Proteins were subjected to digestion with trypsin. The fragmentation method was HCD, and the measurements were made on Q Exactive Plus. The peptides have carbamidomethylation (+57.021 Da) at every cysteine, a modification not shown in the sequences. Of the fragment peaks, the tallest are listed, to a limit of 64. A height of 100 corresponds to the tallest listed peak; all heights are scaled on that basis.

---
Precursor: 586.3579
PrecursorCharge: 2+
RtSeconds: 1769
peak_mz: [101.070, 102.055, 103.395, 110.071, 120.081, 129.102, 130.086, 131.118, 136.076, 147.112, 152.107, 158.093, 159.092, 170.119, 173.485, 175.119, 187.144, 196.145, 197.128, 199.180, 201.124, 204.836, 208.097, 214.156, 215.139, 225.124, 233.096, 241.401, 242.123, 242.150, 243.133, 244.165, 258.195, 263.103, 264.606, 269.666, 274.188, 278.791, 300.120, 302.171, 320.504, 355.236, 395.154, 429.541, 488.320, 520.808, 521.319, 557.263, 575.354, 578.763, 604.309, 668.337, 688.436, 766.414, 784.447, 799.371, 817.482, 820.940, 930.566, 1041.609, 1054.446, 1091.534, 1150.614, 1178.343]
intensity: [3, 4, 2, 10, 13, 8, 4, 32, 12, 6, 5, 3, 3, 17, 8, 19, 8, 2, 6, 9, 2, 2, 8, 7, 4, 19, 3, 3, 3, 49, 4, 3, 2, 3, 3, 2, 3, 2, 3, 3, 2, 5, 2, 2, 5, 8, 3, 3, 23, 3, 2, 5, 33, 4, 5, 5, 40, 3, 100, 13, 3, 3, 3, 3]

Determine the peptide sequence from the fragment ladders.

Precursor m/z 586.3579, charge 2+, neutral mass 1170.701 Da.

y ions in order from the C-terminus, measured from water plus a proton (19.018):
y1 175.119: +156.101 = R
y2 274.188: +99.069 = V
y(n) 488.320: +214.132 = a gap (could be L/I + T, in either order)
y(n) 575.354: +87.034 = S
y(n) 688.436: +113.082 = L/I
y(n) 817.482: +129.046 = E
y(n) 930.566: +113.084 = L/I
Subtract the last y ion from the whole peptide (MH+): 241.14 = a gap (could be L/I + Q, in either order)

Here is the b series, read from the N-terminus and starting from a proton (1.007):
b2 242.150: +241.143 = a gap (could be L/I + Q, in either order)
b3 355.236: +113.086 = L/I

Result: <gap 241.143>LELS<gap 214.132>VR, incomplete where a mass is shown. Read L as L or I.

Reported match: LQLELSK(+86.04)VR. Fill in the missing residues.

Gap 241.143 -> LQ (241.143)
Gap 214.132 -> K(+86.04) (214.132)
Peptide mass: 1170.697 Da (calculated).

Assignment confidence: 0.90
Peaks accounted for: Q immonium (101.07); E immonium (102.06); y1-NH3 (158.09); y1 (175.12); internal LS (201.12); a2 (214.16); internal LE-CO (215.14); b2-NH3 (225.12); b2 (242.15); internal LE (243.13); y2 (274.19); internal SK(+86.04) (302.17); b3 (355.24); y3 (488.32); y8-H2O++ (520.81); y4 (575.35); y5 (688.44); y6 (817.48); y7 (930.57)